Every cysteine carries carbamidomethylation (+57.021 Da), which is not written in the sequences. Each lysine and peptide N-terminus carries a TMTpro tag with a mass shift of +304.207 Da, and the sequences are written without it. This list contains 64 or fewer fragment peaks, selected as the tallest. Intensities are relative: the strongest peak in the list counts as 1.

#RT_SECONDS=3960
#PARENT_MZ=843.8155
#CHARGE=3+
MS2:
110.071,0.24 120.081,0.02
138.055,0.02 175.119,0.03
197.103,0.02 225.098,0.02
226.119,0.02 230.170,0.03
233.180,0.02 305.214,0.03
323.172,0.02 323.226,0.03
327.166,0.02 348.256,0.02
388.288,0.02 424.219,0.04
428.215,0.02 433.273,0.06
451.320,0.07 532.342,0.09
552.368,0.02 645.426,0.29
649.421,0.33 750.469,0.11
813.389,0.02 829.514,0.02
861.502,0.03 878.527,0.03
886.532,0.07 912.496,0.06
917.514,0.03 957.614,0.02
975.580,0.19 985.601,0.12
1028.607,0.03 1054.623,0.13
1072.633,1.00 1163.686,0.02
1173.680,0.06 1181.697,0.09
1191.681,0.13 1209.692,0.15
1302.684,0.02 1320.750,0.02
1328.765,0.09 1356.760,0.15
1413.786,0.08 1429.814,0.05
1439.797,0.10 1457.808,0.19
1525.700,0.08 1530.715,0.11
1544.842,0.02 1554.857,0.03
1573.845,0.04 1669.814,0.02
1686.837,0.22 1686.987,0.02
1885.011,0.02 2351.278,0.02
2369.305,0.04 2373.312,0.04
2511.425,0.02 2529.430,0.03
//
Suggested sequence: QVLPSGVSHFTPPQTPTK (very strong)
Chemical formula: C103[13C]14H187N25[15N]4O32; Calculated monoisotopic mass: 2528.4248 Da; Mass error: -0.1 ppm; Cleavages seen: 16 of 17; Source protein: Caskin-1 (Caskin1, Q8VHK2); Protein's organism: Rattus norvegicus; Precursor neutral mass: 2528.425 Da; Order not fixed by the main ion series: P4-S5
Assigned peaks: y1 at 451.320, y2 at 552.368, y3 at 649.421, y4 at 750.469, y5 at 878.527, y6 at 975.580, y8 at 1173.680, y9 at 1320.750, y11 at 1544.842, y15 at 1885.011, b1 at 433.273, b2 at 532.342, b3 at 645.426, b5 at 829.514, b6 at 886.532, b7 at 985.601, b8 at 1072.633, b9 at 1209.692, b10 at 1356.760, b11 at 1457.808, b12 at 1554.857, y5-NH3 at 861.502, b8-H2O at 1054.623, b9-H2O at 1191.681, b11-H2O at 1439.797, a9 at 1181.697, a10 at 1328.765, a11 at 1429.814, p at 2529.430, int(SH-CO) at 197.103, int(SH) at 225.098, int(PQ) at 226.119, int(PPQ) at 323.172, int(PQT) at 327.166, int(TPPQ) at 424.219, int(QTPT) at 428.215, immonium H at 110.071, immonium F at 120.081, intact tag at 305.214

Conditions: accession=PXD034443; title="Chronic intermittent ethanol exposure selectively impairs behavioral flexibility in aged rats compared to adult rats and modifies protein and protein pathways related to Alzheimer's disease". organism=Rattus norvegicus. Sample conditions: material: hippocampus; time: young adult (8 weeks old at start); tmt mix: ethanol gavage and water gavage rats; fraction: 12. Proteolysis was carried out with trypsin. Which instrument? Q Exactive HF.